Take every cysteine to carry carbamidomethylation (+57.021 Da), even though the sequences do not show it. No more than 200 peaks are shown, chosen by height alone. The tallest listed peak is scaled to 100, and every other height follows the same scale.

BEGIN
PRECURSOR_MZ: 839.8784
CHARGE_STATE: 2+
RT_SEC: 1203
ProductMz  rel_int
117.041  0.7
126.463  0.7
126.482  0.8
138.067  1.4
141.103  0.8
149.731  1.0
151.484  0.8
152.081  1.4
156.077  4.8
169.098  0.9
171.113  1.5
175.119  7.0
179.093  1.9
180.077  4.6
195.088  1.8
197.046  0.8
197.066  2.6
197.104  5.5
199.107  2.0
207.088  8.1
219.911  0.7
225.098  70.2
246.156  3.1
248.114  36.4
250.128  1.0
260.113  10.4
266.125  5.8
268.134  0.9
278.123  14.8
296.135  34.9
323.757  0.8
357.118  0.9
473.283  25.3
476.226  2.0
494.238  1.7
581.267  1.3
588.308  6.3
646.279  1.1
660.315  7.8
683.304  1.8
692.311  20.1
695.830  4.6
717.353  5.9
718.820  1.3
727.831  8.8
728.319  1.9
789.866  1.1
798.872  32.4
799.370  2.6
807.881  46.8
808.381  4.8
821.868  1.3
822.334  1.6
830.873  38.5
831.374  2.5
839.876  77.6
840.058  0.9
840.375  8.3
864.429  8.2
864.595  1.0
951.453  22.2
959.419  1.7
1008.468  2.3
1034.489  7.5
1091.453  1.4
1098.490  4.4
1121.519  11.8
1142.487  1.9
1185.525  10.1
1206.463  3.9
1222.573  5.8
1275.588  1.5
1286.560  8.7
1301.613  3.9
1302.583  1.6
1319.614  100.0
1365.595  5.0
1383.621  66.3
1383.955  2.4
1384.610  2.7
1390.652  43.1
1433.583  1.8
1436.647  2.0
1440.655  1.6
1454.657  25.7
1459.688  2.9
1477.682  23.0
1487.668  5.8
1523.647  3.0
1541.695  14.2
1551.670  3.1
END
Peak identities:
  175.119 y1 +R
  246.156 y2 +A
  473.283 y4 +QV
  588.308 y5 +D
  717.353 y6 +E
  864.429 y7 +F
  951.453 y8 +S
  476.226 y8²⁺
  1098.490 y9 +M(+15.99)
  1185.525 y10 +S
  1286.560 y11 +T
  1383.621 y12 +P
  692.311 y12²⁺
  1454.657 y13 +A
  727.831 y13²⁺
  1541.695 y14 +S
  225.098 b2 +HS
  296.135 b3 +A
  494.238 b5 +PT
  581.267 b6 +S
  1091.453 b10
  1206.463 b11 +D
  1433.583 b13 +QV
  1034.489 y9-CH4SO
  1121.519 y10-CH4SO
  1222.573 y11-CH4SO
  1319.614 y12-CH4SO
  1365.595 y12-H2O
  660.315 y12-CH4SO²⁺
  683.304 y12-H2O²⁺
  1390.652 y13-CH4SO
  1436.647 y13-H2O
  695.830 y13-CH4SO²⁺
  718.820 y13-H2O²⁺
  1477.682 y14-CH4SO
  207.088 b2-H2O
  278.123 b3-H2O
  197.104 a2
  807.881 precursor-CH4SO²⁺
  830.873 precursor-H2O²⁺
  839.876 precursor²⁺
  141.103 int. AP-CO
  169.098 int. AP
  171.113 int. VA
  199.107 int. PT
  808.381 precursor-CH4SO²⁺ 13C
  831.374 precursor-H2O²⁺ 13C
  840.375 precursor²⁺ 13C
First choice: HSAPTSM(+15.99)SFEDQVAR
Reliability: 99%
Modified residues: oxidation on M7
Elemental formula: C69H107N21O26S
Monoisotopic mass: 1677.7417 Da
Matched intensity: 83%
Bonds covered: 13 of 14
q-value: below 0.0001
Order not fixed by the main ion series: Q12-V13

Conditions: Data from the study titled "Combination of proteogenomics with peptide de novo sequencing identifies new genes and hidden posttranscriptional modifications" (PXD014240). Source organism: Sordaria macrospora. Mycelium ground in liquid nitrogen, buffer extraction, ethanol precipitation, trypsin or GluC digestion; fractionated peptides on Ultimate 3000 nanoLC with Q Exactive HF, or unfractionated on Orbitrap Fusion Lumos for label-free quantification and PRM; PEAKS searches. Proteins were cut into peptides with trypsin.